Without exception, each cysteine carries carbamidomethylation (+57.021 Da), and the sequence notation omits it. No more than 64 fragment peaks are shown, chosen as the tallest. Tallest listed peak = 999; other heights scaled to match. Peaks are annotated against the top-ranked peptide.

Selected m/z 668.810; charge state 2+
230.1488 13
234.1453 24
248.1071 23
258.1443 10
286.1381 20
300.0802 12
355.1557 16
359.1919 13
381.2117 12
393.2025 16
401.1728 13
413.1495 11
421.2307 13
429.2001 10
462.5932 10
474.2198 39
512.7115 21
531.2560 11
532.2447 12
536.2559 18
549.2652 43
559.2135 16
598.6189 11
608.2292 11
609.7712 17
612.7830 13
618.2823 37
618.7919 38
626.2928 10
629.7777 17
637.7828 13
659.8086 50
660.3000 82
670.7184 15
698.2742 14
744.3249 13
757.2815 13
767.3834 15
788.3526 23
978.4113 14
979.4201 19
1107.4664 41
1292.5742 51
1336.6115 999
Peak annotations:
234.1453,y2
549.2652,y4
1107.4664,y8
618.2823,y9^2+
230.1488,b2
359.1919,b3
474.2198,b4
660.3000,b5
788.3526,b6
531.2560,y4-H2O
532.2447,y4-NH3
609.7712,y9-NH3^2+
659.8086,precursor-H2O^2+
1336.6115,precursor
559.2135,EDWQ internal
Proposed peptide: TKEDWQEWSK (prob. 99%)
Elemental formula: C60H85N15O20
Monoisotopic mass: 1335.6095 Da
Cleavages seen: 7 of 9
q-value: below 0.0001
Protein match: Serine/threonine-protein kinase TOR1 (TOR1, P35169)
Location: 1229-1238
Protein's organism: Saccharomyces cerevisiae

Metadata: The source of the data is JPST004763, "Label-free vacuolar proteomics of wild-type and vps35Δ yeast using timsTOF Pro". The material is from Saccharomyces cerevisiae. The sample: strain: BY4741; material: isolated vacuoles; genotype: wild type; time: stationary phase. Cleaved with trypsin. Mass spectrometer: timsTOF Pro.